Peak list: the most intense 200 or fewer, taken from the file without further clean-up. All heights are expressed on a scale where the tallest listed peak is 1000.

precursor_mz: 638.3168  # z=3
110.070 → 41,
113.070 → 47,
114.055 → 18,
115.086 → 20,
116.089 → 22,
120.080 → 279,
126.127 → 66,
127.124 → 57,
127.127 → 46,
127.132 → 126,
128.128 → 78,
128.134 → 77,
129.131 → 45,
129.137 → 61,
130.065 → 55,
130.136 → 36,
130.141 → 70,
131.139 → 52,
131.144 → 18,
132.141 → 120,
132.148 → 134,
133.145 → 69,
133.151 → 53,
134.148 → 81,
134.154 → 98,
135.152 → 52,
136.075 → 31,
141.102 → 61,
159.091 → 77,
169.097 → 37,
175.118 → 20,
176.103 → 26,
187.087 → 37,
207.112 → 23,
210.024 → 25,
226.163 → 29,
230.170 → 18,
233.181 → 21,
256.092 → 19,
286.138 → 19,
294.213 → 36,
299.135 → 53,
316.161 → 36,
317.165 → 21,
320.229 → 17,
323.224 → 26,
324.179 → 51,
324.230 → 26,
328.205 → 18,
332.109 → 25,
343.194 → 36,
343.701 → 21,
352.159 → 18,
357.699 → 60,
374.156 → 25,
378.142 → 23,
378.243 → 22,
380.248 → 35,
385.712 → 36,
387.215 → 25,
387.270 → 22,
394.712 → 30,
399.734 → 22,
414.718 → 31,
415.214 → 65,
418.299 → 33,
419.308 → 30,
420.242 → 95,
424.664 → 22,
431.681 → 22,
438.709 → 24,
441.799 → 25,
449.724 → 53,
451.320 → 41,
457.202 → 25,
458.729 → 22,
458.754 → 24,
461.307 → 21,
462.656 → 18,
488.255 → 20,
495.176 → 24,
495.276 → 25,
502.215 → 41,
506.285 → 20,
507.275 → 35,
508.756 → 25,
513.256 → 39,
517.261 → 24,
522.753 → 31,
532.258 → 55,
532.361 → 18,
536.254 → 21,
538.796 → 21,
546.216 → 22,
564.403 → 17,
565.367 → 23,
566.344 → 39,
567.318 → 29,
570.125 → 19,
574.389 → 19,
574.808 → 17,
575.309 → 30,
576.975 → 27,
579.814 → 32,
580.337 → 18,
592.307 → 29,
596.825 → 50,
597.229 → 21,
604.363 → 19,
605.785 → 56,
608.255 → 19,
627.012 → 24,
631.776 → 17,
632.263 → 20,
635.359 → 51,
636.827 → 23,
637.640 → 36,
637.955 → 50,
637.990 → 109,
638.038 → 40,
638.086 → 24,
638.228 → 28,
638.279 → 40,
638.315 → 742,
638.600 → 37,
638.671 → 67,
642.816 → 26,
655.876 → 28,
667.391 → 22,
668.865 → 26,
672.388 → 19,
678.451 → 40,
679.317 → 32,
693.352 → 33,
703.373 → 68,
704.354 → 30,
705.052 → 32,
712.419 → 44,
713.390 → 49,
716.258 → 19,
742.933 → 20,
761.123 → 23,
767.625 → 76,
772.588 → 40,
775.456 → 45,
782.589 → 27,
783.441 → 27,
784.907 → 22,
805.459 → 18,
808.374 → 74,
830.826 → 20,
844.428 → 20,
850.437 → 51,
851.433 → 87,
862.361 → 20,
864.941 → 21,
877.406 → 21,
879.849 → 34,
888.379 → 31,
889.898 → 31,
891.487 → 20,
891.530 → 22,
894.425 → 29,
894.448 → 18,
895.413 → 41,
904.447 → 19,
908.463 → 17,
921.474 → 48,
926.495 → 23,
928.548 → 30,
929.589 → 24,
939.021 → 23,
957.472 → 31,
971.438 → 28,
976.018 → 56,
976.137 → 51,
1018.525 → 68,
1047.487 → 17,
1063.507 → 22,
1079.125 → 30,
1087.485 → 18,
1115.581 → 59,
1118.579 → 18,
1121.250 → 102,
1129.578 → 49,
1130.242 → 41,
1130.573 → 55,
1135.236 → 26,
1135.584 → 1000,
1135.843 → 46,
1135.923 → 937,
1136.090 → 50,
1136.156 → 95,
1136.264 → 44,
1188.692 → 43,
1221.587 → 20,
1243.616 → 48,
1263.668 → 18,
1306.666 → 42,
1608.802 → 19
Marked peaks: precursor³⁺ at 638.315; imm(F) at 120.080; tag reporter at 132.148; tag reporter at 127.132; tag reporter at 132.141; tag reporter at 134.154; b1 at 420.242; tag reporter at 134.148; tag reporter at 128.128; tag reporter at 128.134; imm(W) at 159.091; b4 at 808.374; tag reporter at 130.141; tag reporter at 133.145; y9 at 1018.525; y6 at 703.373; tag reporter at 126.127; tag reporter at 129.137; tag reporter at 127.124; tag reporter at 133.151; tag reporter at 135.152; tag reporter at 131.139; y7 at 850.437; y8 at 921.474; tag reporter at 127.127; tag reporter at 129.131; b5 at 895.413; tag reporter at 130.136; b2 at 507.275; b3 at 693.352; b7 at 1063.507; y3 at 387.270; b5-H2O at 877.406; y1 at 175.118; y8-NH3 at 904.447; tag reporter at 131.144
Likeliest peptide: [TMTpro]-N[Deamidated]SWDSPAFSNDVIR
P(correct): 85%
Runners-up: none in contention
Chemical formula: C78[13C]7H126N20[15N]2O28 | Mass error: -0.1 ppm | Share of listed intensity explained: 30% | Bond coverage: 10 of 13 | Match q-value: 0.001 | Protein: IQ motif and SEC7 domain-containing protein 1 (IQSEC1, Q6DN90) | Residues: 511-524 | Measured neutral mass: 1911.929 Da

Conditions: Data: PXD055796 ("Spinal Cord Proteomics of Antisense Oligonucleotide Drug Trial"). This one is from Homo sapiens. Post-mortem spinal cord tissue from C9orf72 ALS patients treated with the antisense oligonucleotide BIIB078, untreated C9orf72 ALS cases and controls was profiled by global proteomics to assess target engagement and proteome changes. Samples were TMT-multiplexed in two batches, each fractionated offline by high-pH reversed-phase chromatography. The protease here was trypsin. Setup: Orbitrap Astral, HCD.